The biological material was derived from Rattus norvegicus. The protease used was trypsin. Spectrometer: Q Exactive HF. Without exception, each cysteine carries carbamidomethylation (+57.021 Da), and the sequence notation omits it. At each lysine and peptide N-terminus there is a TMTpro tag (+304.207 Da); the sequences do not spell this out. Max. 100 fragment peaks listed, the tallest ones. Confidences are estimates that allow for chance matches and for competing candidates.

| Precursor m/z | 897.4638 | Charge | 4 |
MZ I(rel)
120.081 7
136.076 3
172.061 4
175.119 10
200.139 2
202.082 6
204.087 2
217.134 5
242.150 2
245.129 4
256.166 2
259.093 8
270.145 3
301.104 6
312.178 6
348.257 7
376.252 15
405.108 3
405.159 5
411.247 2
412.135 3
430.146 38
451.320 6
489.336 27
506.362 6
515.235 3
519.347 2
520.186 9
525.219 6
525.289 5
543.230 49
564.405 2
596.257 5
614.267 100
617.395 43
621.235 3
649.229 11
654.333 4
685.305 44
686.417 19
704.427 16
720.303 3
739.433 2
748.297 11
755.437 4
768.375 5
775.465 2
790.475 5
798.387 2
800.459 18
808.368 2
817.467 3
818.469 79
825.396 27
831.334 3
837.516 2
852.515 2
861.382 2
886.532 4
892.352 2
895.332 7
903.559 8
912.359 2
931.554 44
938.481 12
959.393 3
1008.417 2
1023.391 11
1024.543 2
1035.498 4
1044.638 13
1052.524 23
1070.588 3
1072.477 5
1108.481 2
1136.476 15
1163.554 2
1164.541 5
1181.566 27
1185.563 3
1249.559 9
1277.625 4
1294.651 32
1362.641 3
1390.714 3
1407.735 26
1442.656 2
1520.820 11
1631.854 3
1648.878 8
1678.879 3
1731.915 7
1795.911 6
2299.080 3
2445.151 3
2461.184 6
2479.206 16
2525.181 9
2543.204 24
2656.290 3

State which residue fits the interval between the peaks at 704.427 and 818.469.
Measured gap 114.042 versus residue mass 114.043: a match to asparagine (N).

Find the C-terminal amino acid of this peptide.
Arginine, symbol R.

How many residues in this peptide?
It has 28 residues.

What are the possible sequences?
#1 ALQSNILPFCDEVM(ox)QLLLENLGNENVHR [firm, 99%]

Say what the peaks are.
175.119 y1
312.178 y2
411.247 y3
525.289 y4
654.333 y5
768.375 y6
825.396 y7
938.481 y8
1052.524 y9
1181.566 y10
1294.651 y11
1407.735 y12
1520.820 y13
1648.878 y14
1795.911 y15
2299.080 y19
2543.204 y21
2656.290 y22
376.252 b1
489.336 b2
617.395 b3
704.427 b4
818.469 b5
931.554 b6
1044.638 b7
808.368 y7-NH3
1035.498 y9-NH3
1163.554 y10-H2O
1164.541 y10-NH3
1277.625 y11-NH3
1390.714 y12-NH3
1631.854 y14-NH3
1731.915 y15-CH4SO
2479.206 y21-CH4SO
2525.181 y21-H2O
686.417 b4-H2O
800.459 b5-H2O
348.257 a1
790.475 a5
903.559 a6
202.082 int. SN
217.134 int. PF-CO
242.150 int. LQ
245.129 int. PF
405.108 int. CDE
405.159 int. PFC
520.186 int. PFCD
649.229 int. PFCDE
748.297 int. PFCDEV
120.081 immonium F

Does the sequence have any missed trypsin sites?
It has none.

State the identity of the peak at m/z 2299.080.
m/z 2299.080, ion y19, the last 19 residues (CDEVMQLLLENLGNENVHR), charge 1+.

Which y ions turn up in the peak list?
y1, y2, y3, y4, y5, y6, y7, y8, y9, y10, y11, y12, y13, y14, y15, y19, y21 and y22.